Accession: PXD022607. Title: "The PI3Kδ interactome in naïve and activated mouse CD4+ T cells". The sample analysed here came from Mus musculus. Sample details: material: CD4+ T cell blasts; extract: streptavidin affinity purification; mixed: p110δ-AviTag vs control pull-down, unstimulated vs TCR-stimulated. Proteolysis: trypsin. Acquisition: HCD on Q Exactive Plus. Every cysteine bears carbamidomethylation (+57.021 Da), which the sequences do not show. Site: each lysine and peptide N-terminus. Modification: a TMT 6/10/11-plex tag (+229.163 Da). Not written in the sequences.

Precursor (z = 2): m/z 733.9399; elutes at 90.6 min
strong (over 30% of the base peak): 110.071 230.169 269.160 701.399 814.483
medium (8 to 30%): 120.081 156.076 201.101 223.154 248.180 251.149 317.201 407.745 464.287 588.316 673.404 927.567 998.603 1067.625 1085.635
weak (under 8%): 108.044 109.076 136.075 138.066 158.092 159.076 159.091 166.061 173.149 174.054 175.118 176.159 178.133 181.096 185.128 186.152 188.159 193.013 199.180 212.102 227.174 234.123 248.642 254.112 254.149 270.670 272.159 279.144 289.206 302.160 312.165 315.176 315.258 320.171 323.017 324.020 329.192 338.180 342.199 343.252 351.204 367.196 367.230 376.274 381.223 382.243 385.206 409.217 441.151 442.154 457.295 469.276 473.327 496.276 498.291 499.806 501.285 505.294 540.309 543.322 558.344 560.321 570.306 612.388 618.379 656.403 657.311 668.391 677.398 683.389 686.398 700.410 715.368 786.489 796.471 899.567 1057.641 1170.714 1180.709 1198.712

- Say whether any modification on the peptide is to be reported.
  No reportable modification.

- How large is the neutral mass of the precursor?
  1465.865 Da; that is (m/z − 1.00728) times 2.

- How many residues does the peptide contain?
  A total of 12 residues.

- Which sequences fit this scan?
  #1 SPSSLLIASLHL [very high]

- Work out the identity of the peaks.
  [(269.160, "y2"), (382.243, "y3"), (469.276, "y4"), (540.309, "y5"), (317.201, "b1"), (501.285, "b3"), (588.316, "b4"), (701.399, "b5"), (814.483, "b6"), (927.567, "b7"), (998.603, "b8"), (1085.635, "b9"), (1198.712, "b10"), (668.391, "b11^2"), (251.149, "y2-H2O"), (570.306, "b4-H2O"), (683.389, "b5-H2O"), (796.471, "b6-H2O"), (1067.625, "b9-H2O"), (1180.709, "b10-H2O"), (289.206, "a1"), (560.321, "a4"), (673.404, "a5"), (786.489, "a6"), (899.567, "a7"), (1057.641, "a9"), (159.076, "internal AS"), (185.128, "internal IA"), (199.180, "internal LL-CO"), (227.174, "internal LL"), (254.149, "internal IAS-H2O"), (272.159, "internal IAS"), (320.171, "internal SLH-H2O"), (338.180, "internal SLH"), (385.206, "internal PSSL"), (409.217, "internal ASLH"), (498.291, "internal PSSLL"), (110.071, "imm(H)"), (230.169, "intact tag")]

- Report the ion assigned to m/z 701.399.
  What appears at m/z 701.399 is b5, namely the first 5 residues (SPSSL), charge 1+.

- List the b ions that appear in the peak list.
  b1, b3, b4, b5, b6, b7, b8, b9, b10 and b11.

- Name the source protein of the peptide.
  Protein FAM91A1 (Fam91a1, Q3UVG3), residues 826 to 837.